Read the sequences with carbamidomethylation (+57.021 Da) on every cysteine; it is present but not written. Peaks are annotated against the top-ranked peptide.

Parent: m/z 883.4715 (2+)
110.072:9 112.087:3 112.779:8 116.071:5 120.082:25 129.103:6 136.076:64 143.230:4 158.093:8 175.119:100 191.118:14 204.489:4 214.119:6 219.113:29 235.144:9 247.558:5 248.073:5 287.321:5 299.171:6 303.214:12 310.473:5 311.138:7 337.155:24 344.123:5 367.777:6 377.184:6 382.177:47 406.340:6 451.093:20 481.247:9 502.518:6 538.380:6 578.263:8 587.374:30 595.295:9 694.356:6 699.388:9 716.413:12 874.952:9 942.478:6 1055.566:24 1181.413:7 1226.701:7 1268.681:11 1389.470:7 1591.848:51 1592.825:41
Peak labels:
- 175.119: y1 +R
- 303.214: y2 +K
- 587.374: y4 +QR
- 716.413: y5 +E
- 219.113: b2 +AF
- 382.177: b3 +Y
- 481.247: b4 +V
- 595.295: b5 +N
- 694.356: b6 +V
- 158.093: y1-17
- 699.388: y5-17
- 942.478: y7-17
- 1055.566: y8-17
- 1268.681: y10-17
- 578.263: b5-17
- 191.118: a2
- 874.952: precursor-17^2+
- 214.119: VN internal
- 311.138: FY internal
- 377.184: YVN internal
- 112.087: immonium R-17
- 120.082: immonium F
- 136.076: immonium Y
Best candidate: AFYVNVLNEEQRKR
Chance of being right: 0.99
PTMs: none; Cleavages seen: 9 of 13; Protein: Catalase (CAT, P04040); Organism: Homo sapiens; Order not shown by the fragments: A1-F2, L7-E9, Q11-R12

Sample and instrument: The origin of the sample is Homo sapiens. Cleaved with trypsin. The technique used to fragment the peptides was HCD.